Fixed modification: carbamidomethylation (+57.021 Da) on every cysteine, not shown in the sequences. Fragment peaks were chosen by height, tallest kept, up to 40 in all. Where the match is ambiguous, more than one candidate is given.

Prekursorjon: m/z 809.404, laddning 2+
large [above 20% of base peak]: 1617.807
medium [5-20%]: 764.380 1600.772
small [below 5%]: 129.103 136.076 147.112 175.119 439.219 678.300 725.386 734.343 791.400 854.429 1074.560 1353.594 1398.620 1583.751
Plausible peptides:
1. RNQLHDEVHQWR: good
PTMs: none
Molecular formula: C69H104N26O20
Monoisotopic mass: 1616.7920 Da
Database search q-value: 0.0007
Protein: Neuroendocrine convertase 2 (Pcsk2, P21661)
Order taken from the database: R1-D6, V8-W11
Peak identities:
175.119  y1
725.386  y5
764.380  b6
854.429  y6
1617.807  p

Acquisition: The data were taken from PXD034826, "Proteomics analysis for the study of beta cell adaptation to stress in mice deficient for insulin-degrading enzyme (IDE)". The analysed material came from Mus musculus. Experimental condition: strain: NOD; material: pancreatic islets. Protease used: trypsin. Run on timsTOF. Where isotope peaks gave a fragment's charge, it was converted to its singly charged m/z.